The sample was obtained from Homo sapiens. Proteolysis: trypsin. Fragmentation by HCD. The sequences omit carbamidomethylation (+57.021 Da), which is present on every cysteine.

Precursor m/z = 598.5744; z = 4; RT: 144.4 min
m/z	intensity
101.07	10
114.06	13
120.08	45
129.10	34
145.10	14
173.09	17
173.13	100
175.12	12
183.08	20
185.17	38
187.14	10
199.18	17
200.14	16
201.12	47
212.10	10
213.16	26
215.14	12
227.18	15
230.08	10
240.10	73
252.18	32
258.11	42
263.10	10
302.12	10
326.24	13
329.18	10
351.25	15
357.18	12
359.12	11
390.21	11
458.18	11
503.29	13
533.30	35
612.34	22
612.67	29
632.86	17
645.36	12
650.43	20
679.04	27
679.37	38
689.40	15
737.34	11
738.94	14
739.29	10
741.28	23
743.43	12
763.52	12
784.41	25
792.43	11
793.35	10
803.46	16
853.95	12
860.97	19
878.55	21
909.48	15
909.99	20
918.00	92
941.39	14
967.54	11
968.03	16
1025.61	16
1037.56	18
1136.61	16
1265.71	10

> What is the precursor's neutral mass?
It comes to 2390.268 Da, via (m/z − 1.00728) × 4.

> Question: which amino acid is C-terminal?
Lysine, i.e. K.

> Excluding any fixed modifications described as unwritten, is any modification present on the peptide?
Yes, it carries acetylation on the N-terminus.

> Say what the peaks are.
* 114.06 = b1
* 120.08 = immonium F
* 129.10 = y1-H2O
* 173.09 = a2
* 183.08 = b2-H2O
* 240.10 = b3-H2O
* 258.11 = b3
* 357.18 = b4
* 359.12 = internal-NDE
* 612.34 = y15(3+)
* 612.67 = y15(3+) isotope
* 632.86 = y10(2+)
* 645.36 = y16(3+)
* 679.04 = y17(3+)
* 679.37 = y17(3+) isotope
* 689.40 = y11(2+)
* 738.94 = y12(2+)
* 803.46 = y13(2+)
* 860.97 = y14(2+)
* 909.48 = y15-NH3(2+)
* 909.99 = y15-NH3(2+) isotope
* 918.00 = y15(2+)
* 967.54 = y16(2+)
* 968.03 = y16(2+) isotope
* 1037.56 = y8

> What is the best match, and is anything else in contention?
(+42.01)-ASGVTVNDEVIKVFNDMKVRK
Certainty: near certain, 99%
Competing matches: n/a